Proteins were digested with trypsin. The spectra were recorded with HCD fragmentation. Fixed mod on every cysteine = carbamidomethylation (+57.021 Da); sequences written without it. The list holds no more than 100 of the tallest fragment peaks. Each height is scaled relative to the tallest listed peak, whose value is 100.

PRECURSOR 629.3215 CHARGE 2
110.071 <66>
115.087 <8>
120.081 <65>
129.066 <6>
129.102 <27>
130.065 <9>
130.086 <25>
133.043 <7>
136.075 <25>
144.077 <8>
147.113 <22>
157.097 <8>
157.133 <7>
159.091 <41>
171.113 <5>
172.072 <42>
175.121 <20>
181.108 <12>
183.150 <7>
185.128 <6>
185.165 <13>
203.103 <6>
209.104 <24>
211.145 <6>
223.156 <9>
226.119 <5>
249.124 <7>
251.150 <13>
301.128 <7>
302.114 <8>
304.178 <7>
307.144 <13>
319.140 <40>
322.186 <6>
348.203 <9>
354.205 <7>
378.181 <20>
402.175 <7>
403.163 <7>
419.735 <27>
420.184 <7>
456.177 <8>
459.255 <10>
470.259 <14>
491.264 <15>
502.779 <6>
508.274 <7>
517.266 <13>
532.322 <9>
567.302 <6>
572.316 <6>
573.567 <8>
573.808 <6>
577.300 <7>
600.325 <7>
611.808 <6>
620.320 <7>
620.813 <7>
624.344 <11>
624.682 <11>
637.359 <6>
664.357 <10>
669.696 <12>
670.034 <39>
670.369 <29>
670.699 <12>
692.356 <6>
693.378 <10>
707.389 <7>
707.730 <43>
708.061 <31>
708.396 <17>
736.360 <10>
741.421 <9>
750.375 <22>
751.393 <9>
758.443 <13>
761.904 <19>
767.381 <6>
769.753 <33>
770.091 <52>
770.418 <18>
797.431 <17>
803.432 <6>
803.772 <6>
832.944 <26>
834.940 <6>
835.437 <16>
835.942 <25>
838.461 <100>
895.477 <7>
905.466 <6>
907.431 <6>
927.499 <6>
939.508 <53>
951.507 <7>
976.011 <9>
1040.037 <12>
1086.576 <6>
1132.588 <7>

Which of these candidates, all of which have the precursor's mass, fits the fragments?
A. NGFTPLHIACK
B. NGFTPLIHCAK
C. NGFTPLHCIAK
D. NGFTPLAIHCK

Option A, NGFTPLHIACK. A count of matched b and y ions gives 14 for A, 11 for B, 12 for C and 12 for D.

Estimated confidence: 99%
Fragment matches:
* 110.071 = imm H
* 120.081 = imm F
* 129.102 = y1-H2O
* 130.086 = y1-NH3
* 133.043 = imm C(cam)
* 144.077 = a2
* 147.113 = y1
* 172.072 = b2
* 301.128 = b3-H2O
* 302.114 = b3-NH3
* 307.144 = y2
* 319.140 = b3
* 322.186 = int(HIA)
* 348.203 = int(PLH)
* 378.181 = y3
* 402.175 = b4-H2O
* 403.163 = b4-NH3
* 419.735 = y7²⁺
* 420.184 = b4
* 470.259 = y8²⁺
* 491.264 = y4
* 532.322 = int(PLHIA)
* 620.320 = precursor-H2O²⁺
* 620.813 = precursor-NH3²⁺
* 692.356 = int(PLHIAC)
* 767.381 = b7
* 838.461 = y7
* 939.508 = y8
* 951.507 = b9
* 1086.576 = y9